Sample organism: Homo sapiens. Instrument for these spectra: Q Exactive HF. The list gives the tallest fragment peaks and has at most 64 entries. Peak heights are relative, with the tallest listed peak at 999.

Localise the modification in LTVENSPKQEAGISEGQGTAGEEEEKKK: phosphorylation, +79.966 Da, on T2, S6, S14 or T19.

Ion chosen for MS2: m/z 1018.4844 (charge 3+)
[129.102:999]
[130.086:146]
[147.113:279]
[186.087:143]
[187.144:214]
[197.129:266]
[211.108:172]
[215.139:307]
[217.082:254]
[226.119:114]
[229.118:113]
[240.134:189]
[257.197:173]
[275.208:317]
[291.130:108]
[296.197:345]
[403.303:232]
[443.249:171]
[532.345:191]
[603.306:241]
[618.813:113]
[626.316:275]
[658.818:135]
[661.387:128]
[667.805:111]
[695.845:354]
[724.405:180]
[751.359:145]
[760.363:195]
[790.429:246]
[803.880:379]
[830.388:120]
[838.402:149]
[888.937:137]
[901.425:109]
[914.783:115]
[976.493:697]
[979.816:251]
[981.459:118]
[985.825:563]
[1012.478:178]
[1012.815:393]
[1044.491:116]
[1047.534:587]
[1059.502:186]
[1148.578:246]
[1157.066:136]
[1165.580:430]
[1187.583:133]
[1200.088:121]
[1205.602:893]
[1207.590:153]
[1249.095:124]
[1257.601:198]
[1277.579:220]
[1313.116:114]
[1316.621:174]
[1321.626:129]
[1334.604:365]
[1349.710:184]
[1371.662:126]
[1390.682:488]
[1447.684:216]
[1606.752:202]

ion(s): b2 at 215.139 and b4 at 443.249 | fits: S6 | does not fit: T2. Modification at S6 explains y15^2+ at 803.880, y22^2+ at 1165.580 and b12 at 1334.604; modification at S14 does not. What is seen for y15^2+ at 803.880, y22^2+ at 1165.580 and y13 at 1390.682 fits S6 and does not fit T19. The site of modification is S6; the peptide is LTVENS[Phospho]PKQEAGISEGQGTAGEEEEKKK.

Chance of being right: 99%
Peak identities: 147.113 (y1); 275.208 (y2); 403.303 (y3); 532.345 (y4); 661.387 (y5); 790.429 (y6); 976.493 (y8); 1047.534 (y9); 1148.578 (y10); 1205.602 (y11); 603.306 (y11^2+); 1390.682 (y13); 695.845 (y13^2+); 760.363 (y14^2+); 1606.752 (y15); 803.880 (y15^2+); 888.937 (y17^2+); 1165.580 (y22^2+); 215.139 (b2); 443.249 (b4); 1277.579 (b11); 1334.604 (b12); 667.805 (b12^2+); 1447.684 (b13); 129.102 (y1-H2O); 130.086 (y1-NH3); 257.197 (y2-H2O); 1187.583 (y11-H2O); 751.359 (y14-H2O^2+); 1044.491 (y20-NH3^2+); 1157.066 (y22-NH3^2+); 1200.088 (y23-H3PO4^2+); 1321.626 (y25-H3PO4^2+); 197.129 (b2-H2O); 296.197 (b3-H2O); 626.316 (b6-H3PO4); 618.813 (b12-H3PO4^2+); 1349.710 (b13-H3PO4); 187.144 (a2); 985.825 (p-H3PO4^3+); 1012.478 (p-H2O^3+); 1012.815 (p-NH3^3+); 186.087 (GQ internal); 211.108 (VE-H2O internal); 217.082 (SE internal); 229.118 (VE internal)